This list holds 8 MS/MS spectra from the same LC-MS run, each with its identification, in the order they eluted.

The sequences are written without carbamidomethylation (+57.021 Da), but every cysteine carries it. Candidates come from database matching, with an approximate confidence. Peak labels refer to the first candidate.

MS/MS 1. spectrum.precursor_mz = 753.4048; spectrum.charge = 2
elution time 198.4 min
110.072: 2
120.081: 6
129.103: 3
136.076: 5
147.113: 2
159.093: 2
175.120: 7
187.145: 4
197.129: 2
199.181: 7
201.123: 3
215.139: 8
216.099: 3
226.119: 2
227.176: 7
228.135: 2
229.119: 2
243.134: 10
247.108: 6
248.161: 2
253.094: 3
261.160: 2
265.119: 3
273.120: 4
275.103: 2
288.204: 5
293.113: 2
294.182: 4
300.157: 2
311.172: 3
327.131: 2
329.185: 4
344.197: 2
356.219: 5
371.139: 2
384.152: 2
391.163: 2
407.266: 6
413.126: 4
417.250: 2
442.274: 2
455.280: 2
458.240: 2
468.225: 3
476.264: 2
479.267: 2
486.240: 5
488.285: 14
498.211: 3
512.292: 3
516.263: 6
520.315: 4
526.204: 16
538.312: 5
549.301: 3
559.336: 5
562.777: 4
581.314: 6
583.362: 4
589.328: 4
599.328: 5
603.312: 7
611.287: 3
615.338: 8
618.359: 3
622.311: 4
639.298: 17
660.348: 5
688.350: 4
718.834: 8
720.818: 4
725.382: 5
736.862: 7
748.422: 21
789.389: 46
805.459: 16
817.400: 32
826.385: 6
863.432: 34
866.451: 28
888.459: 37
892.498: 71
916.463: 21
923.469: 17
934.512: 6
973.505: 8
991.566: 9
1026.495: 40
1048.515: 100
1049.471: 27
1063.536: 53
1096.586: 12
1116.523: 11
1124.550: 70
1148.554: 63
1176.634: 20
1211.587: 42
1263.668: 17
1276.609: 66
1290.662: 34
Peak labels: immonium F at 120.081, y1-H2O at 129.103, y1 at 147.113, a2 at 215.139, b2 at 243.134, y2 at 294.182, y3 at 407.266, y4 at 538.312, y13-NH3++ at 688.350, y7 at 805.459, y8 at 892.498, y9 at 991.566, y12 at 1263.668
Rank 1: IESQGVSGPLMLFK
How sure: 90%
Not ruled out: TLGGIFVSDVFHGR selected as M+1 - 5%
More than one sequence is compatible with the scan.
Looks chimeric with: ILEVCVWDAELR, 2+, precursor 751.89. Ions: y1 at 175.120, b2 at 227.176, y2 at 288.204, b3 at 356.219, y3 at 417.250, y4 at 488.285, y5 at 603.312, y6 at 789.389, y7 at 888.459, y10 at 1276.609

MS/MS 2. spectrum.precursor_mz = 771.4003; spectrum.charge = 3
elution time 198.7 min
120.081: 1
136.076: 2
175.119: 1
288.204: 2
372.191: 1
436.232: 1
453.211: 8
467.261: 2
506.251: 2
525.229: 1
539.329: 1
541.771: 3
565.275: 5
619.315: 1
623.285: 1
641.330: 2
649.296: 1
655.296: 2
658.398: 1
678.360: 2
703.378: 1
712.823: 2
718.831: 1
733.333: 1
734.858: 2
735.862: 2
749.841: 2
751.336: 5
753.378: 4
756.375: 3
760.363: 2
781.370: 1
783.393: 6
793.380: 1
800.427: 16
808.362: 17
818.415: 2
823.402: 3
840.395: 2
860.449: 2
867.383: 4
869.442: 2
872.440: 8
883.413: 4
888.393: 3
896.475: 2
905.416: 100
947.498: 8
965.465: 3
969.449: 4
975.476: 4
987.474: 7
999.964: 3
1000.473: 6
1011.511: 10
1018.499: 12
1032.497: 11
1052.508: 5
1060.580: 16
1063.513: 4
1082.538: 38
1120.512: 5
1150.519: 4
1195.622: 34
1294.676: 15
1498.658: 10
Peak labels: y1 at 175.119, y9++ at 453.211, b9++ at 506.251, b10++ at 541.771, y5 at 565.275, internal PADLEE at 655.296, y7-H2O at 733.333, y7 at 751.336, b7 at 783.393, y8 at 808.362, y9-NH3 at 888.393, b8 at 896.475, y9 at 905.416, y10-H2O at 1000.473, b9 at 1011.511, y10 at 1018.499, b10 at 1082.538, b11 at 1195.622, b12 at 1294.676
Rank 1: KPADLEEIDALVIPGGESTAMR
How sure: 99%

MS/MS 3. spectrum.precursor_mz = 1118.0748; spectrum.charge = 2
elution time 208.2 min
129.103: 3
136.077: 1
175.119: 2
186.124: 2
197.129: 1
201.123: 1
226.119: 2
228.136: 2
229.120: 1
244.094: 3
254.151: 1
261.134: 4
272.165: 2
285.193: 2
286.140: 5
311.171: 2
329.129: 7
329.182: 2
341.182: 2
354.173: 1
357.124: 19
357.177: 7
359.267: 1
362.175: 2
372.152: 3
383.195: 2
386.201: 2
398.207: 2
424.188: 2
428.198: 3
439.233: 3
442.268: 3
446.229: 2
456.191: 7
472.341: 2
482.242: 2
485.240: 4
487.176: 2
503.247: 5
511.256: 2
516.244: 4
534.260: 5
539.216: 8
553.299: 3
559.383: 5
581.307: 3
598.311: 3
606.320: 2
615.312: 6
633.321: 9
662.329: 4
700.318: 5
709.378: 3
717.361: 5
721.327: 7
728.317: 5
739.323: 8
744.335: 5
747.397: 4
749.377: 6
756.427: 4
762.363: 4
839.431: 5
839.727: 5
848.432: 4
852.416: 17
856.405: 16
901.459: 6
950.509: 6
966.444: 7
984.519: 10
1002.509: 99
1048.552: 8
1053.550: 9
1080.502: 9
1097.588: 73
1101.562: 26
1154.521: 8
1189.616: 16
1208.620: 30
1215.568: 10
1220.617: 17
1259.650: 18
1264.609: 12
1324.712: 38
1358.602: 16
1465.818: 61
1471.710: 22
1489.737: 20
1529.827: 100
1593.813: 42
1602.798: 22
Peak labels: y1-H2O at 129.103, b3-H2O at 254.151, b3 at 272.165, internal SVPG at 341.182, b5-H2O at 516.244, b5 at 534.260, b6-H2O at 615.312, b6 at 633.321, y5 at 662.329, y6 at 749.377, y7 at 848.432, y9 at 1002.509, y10 at 1101.562, y12 at 1259.650, y14-H2O at 1471.710, y14 at 1489.737, y15 at 1602.798
Rank 1: SALFDVIETASVPGVSEEEKK
How sure: 99%
Looks chimeric with: LDGAIGASGAVVQPYYDSLLVK, 2+, precursor 1118.60. Ions: b2 at 229.120, b3 at 286.140, b4 at 357.177, y3 at 359.267, y5 at 559.383, y9 at 1097.588, y11 at 1324.712

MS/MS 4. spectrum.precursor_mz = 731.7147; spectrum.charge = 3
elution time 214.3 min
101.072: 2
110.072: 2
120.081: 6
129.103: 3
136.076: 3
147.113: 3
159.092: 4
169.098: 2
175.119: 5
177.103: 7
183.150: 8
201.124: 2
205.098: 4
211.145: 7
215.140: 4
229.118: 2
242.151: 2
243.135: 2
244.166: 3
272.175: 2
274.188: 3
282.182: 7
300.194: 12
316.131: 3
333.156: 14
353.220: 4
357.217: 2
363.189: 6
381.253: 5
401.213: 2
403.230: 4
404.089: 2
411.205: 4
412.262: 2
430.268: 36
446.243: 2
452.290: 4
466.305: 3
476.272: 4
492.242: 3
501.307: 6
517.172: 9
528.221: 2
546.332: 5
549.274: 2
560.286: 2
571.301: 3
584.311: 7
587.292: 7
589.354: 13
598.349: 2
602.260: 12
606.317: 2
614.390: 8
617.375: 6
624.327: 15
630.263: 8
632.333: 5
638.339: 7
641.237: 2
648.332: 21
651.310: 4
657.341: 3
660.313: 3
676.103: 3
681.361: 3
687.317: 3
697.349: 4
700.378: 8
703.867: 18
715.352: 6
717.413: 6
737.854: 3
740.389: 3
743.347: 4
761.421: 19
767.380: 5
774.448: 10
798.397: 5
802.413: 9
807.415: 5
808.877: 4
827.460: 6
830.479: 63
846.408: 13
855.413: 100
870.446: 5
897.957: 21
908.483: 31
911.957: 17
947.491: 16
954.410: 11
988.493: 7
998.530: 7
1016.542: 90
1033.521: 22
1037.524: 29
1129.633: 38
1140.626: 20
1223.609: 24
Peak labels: immonium H at 110.072, internal AVA at 242.151, b5++ at 243.135, y3-H2O at 282.182, y3 at 300.194, y4-H2O at 353.220, b3 at 357.217, y7-H2O at 638.339, b14++ at 703.867, b9 at 827.460, b17-H2O++ at 846.408, b17++ at 855.413, b18++ at 911.957, b19++ at 947.491, b12 at 1140.626
Rank 1: KLDGATAVALEAHEMGDLAPLA
How sure: 90%

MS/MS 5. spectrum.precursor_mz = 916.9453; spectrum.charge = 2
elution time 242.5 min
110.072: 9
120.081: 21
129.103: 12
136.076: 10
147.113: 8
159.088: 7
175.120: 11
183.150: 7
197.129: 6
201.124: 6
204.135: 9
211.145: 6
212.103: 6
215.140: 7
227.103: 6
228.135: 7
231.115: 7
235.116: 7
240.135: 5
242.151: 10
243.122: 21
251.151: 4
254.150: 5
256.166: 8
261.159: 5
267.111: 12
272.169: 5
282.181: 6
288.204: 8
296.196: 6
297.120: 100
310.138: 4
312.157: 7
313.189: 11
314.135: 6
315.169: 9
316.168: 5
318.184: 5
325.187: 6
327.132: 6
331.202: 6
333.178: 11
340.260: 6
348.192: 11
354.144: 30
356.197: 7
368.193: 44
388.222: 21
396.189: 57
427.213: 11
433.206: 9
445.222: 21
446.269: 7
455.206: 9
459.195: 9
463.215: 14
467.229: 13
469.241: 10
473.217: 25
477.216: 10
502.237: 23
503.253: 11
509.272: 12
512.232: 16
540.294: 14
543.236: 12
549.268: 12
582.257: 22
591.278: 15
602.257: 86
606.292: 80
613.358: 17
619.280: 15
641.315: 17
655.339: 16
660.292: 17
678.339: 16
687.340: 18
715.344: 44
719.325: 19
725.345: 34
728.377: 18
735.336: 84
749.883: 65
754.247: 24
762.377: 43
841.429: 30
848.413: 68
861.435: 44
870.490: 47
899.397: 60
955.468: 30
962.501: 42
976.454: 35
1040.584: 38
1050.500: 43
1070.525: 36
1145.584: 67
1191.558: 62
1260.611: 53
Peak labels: y1-H2O at 129.103, y1 at 147.113, y2 at 204.135, b3 at 297.120, y3-H2O at 315.169, y3 at 333.178, a4 at 368.193, b4 at 396.189, internal M[Oxidation]LLE at 503.253, b5 at 509.272, y5 at 606.292, b7 at 725.345, y6 at 735.336, y7 at 848.413, y15++ at 861.435, y10-CH4SO at 1145.584, y11-CH4SO at 1260.611
Rank 1: [Gln->pyro-Glu]-QGQVLDTM[Oxidation]LLECIEGK
How sure: 99%

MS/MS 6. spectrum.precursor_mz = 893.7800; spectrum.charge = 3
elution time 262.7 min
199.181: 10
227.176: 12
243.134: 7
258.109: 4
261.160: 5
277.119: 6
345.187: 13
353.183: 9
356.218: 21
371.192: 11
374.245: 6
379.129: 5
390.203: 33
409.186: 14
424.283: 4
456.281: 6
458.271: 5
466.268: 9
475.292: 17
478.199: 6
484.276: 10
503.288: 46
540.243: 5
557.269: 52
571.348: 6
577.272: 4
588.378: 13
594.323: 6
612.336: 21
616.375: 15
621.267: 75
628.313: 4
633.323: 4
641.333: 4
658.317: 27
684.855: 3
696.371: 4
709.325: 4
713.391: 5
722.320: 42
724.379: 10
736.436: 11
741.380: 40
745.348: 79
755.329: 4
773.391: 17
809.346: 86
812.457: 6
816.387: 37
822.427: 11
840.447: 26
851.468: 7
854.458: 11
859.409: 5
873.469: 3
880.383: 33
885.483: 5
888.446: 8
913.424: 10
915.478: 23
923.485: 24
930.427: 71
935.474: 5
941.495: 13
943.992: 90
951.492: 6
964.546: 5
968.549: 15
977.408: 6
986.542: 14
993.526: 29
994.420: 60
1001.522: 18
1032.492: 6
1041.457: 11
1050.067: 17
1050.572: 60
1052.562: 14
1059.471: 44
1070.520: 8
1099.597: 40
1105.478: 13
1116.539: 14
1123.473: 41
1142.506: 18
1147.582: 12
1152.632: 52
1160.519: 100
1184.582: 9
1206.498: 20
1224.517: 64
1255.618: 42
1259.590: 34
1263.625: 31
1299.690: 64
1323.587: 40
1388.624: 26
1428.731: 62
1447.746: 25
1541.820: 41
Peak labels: a2 at 199.181, b2 at 227.176, y3-CH4SO at 345.187, internal LQE-H2O at 353.183, b3 at 356.218, internal LQE at 371.192, internal LEF at 390.203, y3 at 409.186, a4 at 475.292, internal PTATL at 484.276, b4 at 503.288, y5-CH4SO at 557.269, a5 at 588.378, internal PTATLQ at 612.336, b5 at 616.375, y5 at 621.267, y6-CH4SO at 658.317, y6 at 722.320, y7-CH4SO at 745.348, y7 at 809.346, y8-CH4SO at 816.387, y8 at 880.383, y9-CH4SO at 930.427, b9-H2O at 968.549, y9-NH3 at 977.408, y9 at 994.420, y19++ at 1032.492, y10-CH4SO at 1059.471, y10 at 1123.473, y11-CH4SO at 1160.519, y11-H2O at 1206.498, y11 at 1224.517, y12-CH4SO at 1259.590, y12 at 1323.587, y13-CH4SO at 1388.624
Rank 1: ILEFLPTATLQEVTENASTPDSM[Oxidation]R
How sure: 99%
Looks chimeric with: DKLEFTSLDLFLSTR, 2+, precursor 892.98. Ions: b5 at 633.323, y6 at 736.436, y7 at 851.468, y8 at 964.546, y10 at 1152.632, y11 at 1299.690, y12 at 1428.731, y13 at 1541.820

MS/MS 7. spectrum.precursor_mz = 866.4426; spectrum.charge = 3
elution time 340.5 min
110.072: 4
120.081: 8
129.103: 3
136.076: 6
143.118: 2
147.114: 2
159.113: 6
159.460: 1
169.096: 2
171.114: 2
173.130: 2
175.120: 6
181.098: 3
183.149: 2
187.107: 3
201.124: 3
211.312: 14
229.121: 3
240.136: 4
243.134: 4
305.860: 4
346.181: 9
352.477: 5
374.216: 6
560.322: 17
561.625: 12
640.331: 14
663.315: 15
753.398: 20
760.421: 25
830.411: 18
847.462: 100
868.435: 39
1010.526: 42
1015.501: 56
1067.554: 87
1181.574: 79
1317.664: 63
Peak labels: immonium H at 110.072, immonium F at 120.081, immonium Y at 136.076, internal AV-CO at 143.118, a2 at 159.113, b2-H2O at 169.096, internal AV at 171.114, internal SL-CO at 173.130, y1 at 175.120, b2 at 187.107, internal SL at 201.124, internal EV at 229.121, internal LE at 243.134, y4 at 374.216, y6 at 560.322, y8 at 760.421, y9 at 847.462, y10 at 1010.526, y11 at 1067.554, y12 at 1181.574, b12 at 1317.664
Rank 1: SVFSEVLEHFAAVNGYSSLSVAGAR
How sure: 90%

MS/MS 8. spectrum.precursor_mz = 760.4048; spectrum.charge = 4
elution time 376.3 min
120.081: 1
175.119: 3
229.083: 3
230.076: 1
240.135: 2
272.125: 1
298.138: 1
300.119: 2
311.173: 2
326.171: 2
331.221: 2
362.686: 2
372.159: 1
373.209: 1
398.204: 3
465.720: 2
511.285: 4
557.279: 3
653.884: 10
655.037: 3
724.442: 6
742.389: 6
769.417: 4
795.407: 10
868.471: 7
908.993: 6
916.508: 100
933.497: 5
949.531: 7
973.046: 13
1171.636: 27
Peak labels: y1 at 175.119, b2 at 229.083, internal APA at 240.135, a3 at 272.125, internal PAE at 298.138, b3 at 300.119, internal APAA at 311.173, y2 at 331.221, internal PAAAS at 398.204, internal PSAAAL at 511.285, y11++ at 653.884, y16++ at 916.508, y17++ at 973.046, y22++ at 1171.636
Rank 1: [Acetyl]-ADAPAAASPSAAALPAELDALLHALELDRR
How sure: 90%

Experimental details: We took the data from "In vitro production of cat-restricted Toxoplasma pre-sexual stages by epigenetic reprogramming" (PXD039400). The study's record names Homo sapiens and Toxoplasma gondii RH. Sample details: strain: RH AP2XII-1 mAID / AP2XI-2 mAID; material: infected human foreskin fibroblast cells; genotype: AP2XII-1 and AP2XI-2 conditional double knockdown (auxin-inducible degron); treatment: indole-3-acetic acid (AP2 depletion); time: 48 h; medium: DMEM with 10% fetal bovine serum. Cleaved with trypsin. MS used: Q Exactive HF.